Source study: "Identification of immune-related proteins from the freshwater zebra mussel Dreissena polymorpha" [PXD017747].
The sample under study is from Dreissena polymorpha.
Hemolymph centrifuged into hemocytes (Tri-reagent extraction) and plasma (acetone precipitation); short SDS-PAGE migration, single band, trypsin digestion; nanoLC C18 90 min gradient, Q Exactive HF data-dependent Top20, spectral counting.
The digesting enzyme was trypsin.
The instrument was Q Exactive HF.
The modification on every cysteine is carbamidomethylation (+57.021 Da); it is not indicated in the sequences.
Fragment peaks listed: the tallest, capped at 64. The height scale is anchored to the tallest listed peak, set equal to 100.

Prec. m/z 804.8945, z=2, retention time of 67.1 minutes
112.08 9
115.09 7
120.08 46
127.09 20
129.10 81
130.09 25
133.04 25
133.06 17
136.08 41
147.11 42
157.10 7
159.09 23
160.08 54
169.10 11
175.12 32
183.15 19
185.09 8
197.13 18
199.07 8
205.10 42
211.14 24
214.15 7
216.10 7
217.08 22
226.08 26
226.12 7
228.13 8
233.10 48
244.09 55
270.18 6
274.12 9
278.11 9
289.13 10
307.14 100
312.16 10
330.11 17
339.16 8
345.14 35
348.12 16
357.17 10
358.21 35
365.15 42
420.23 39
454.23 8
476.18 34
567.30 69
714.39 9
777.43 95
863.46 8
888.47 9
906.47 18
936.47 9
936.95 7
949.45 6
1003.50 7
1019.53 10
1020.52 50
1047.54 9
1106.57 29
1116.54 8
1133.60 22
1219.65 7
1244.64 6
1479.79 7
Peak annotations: y2 = 307.14; y6 = 777.43; y1-H2O = 129.10; y4 = 567.30; internal DQ = 244.09; y8 = 1020.52; b2 = 233.10; immonium F = 120.08; a2 = 205.10; y1 = 147.11; y3 = 420.23; internal PIF = 358.21; internal TDQ = 345.14; b4 = 476.18; y1-NH3 = 130.09; immonium C(cam) = 133.04; internal PI = 211.14; y9 = 1133.60; internal TD = 217.08; internal PI-CO = 183.15; y7 = 906.47; b3-H2O = 330.11; b3 = 348.12; internal DQI = 357.17; y2-H2O = 289.13; y7-H2O = 888.47; internal LC = 274.12; internal INEP = 454.23; internal TD-H2O = 199.07; internal IN = 228.13; y8-NH3 = 1003.50; internal DQ-CO = 216.10; y10-NH3 = 1244.64
Putative peptide: MTDQINEPIFLCK
ID confidence: confident, 99%
Precursor error: +3.5 ppm | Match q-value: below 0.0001 | From protein: Asparagine--tRNA ligase, cytoplasmic (DPMN_115453, A0A9D4QSH3) | Taxon: Dreissena polymorpha